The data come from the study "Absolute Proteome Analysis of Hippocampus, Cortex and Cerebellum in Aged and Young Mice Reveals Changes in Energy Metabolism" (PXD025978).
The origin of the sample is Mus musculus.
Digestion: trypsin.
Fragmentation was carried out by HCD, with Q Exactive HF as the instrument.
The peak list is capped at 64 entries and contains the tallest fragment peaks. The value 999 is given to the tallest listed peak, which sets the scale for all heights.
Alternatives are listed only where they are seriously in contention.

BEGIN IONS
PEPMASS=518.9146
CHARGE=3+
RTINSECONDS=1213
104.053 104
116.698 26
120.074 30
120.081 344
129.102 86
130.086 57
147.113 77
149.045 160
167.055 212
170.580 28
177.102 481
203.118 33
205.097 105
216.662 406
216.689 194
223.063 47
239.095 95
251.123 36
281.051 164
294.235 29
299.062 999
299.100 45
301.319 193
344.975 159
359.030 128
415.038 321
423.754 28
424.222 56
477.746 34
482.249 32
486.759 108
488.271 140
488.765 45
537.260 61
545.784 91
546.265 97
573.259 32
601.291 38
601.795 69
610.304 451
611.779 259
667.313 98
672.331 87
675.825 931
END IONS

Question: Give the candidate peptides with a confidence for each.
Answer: GFMEDEGRQRTTK (0.99)

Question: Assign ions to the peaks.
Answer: 147.113 = y_1 | 488.271 = y_8^2 | 545.784 = y_9^2 | 610.304 = y_10^2 | 675.825 = y_11^2 | 205.097 = b_2 | 129.102 = y_1-18 | 130.086 = y_1-17 | 601.795 = y_10-17^2 | 667.313 = y_11-17^2 | 177.102 = a_2 | 104.053 = immonium M | 120.081 = immonium F

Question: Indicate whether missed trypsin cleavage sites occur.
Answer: 2, after R8 and R10.